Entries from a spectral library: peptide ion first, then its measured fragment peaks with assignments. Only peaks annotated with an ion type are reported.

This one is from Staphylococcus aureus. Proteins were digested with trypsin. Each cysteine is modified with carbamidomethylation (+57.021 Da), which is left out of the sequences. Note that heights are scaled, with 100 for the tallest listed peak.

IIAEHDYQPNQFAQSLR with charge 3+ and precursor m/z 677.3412
(175.119 | 32.3) [y1+]
(199.181 | 50.2) [a2+]
(288.203 | 20.9) [y2+]
(338.148 | 19.4) [int AEH]
(503.294 | 23.7) [y4+]
(574.334 | 100.0) [y5+]
(667.823 | 20.0) [y11-NH3++]
(679.347 | 19.3) [b6+]
(721.403 | 65.7) [y6+]
(849.457 | 37.3) [y7+]
(970.465 | 92.6) [b8+]
(1060.551 | 36.5) [y9+]
Confidence in the match: 98%

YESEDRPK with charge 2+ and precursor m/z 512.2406
(84.082 | 10.9) [imm(K-NH3)]
(129.102 | 17.1) [y1-H2O+]
(136.076 | 100.0) [imm(Y)]
(147.113 | 8.0) [y1+]
(265.118 | 79.0) [a2+]
(293.113 | 32.8) [b2+]
(400.267 | 8.7) [y3+]
(421.703 | 17.8) [y7-H2O++]
(503.233 | 8.0) [prec-H2O++]
(515.290 | 7.7) [y4+]
(644.332 | 10.6) [y5+]
(731.369 | 79.9) [y6+]
(860.417 | 10.5) [y7+]
Confidence in the match: 99%

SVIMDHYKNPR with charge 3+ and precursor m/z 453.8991
(104.053 | 2.7) [imm(M)]
(110.072 | 14.1) [imm(H)]
(136.076 | 9.0) [imm(Y)]
(159.113 | 100.0) [a2+]
(175.120 | 3.3) [y1+]
(187.108 | 21.3) [b2+]
(225.098 | 3.3) [int DH-CO]
(253.093 | 3.8) [int DH]
(272.171 | 12.2) [y2+]
(384.134 | 2.4) [int MDH]
(386.215 | 7.1) [y3+]
(407.719 | 27.9) [y6++]
(465.234 | 19.2) [y7++]
(497.221 | 5.2) [int IMDH]
(514.309 | 16.7) [y4+]
(521.748 | 7.9) [y8-H2O++]
(530.754 | 39.8) [y8++]
(578.287 | 5.3) [y9-H2O++]
(578.790 | 5.6) [y9-H2O++ iso1]
(587.296 | 71.0) [y9++]
(677.377 | 20.5) [y5+]
(814.433 | 7.9) [y6+]
(929.467 | 10.4) [y7+]
(1060.506 | 3.2) [y8+]
Confidence in the match: 99%

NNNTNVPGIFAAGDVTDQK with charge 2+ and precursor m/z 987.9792
(212.067 | 3.4) [b2-NH3+]
(216.100 | 4.8) [int NT]
(229.093 | 10.6) [b2+]
(258.145 | 3.3) [y2-NH3+]
(275.172 | 3.4) [y2+]
(312.129 | 2.9) [int NNT-H2O]
(326.110 | 3.4) [b3-NH3+]
(330.141 | 4.0) [int NNT]
(343.136 | 5.8) [b3+]
(390.200 | 2.1) [y3+]
(426.174 | 3.4) [b4-H2O+]
(427.158 | 3.2) [b4-NH3+]
(429.211 | 4.8) [int NTNV]
(444.182 | 9.4) [b4+]
(486.272 | 2.3) [int PGIFA]
(491.249 | 6.1) [y4+]
(540.216 | 5.5) [b5-H2O+]
(541.200 | 6.3) [b5-NH3+]
(558.227 | 6.6) [b5+]
(590.315 | 6.9) [y5+]
(629.305 | 3.8) [a6+]
(639.287 | 3.9) [b6-H2O+]
(640.269 | 21.4) [b6-NH3+]
(657.295 | 22.6) [b6+]
(659.836 | 2.0) [y13++]
(705.340 | 3.4) [y6+]
(762.365 | 12.1) [y7+]
(833.401 | 9.6) [y8+]
(904.433 | 9.9) [y9+]
(1051.502 | 11.7) [y10+]
(1221.615 | 5.5) [y12+]
(1300.663 | 4.0) [y13-H2O+]
(1301.641 | 5.0) [y13-NH3+]
(1318.665 | 100.0) [y13+]
(1417.739 | 6.2) [y14+]
(1531.789 | 4.0) [y15+]
(1632.818 | 3.2) [y16+]
Confidence in the match: 99%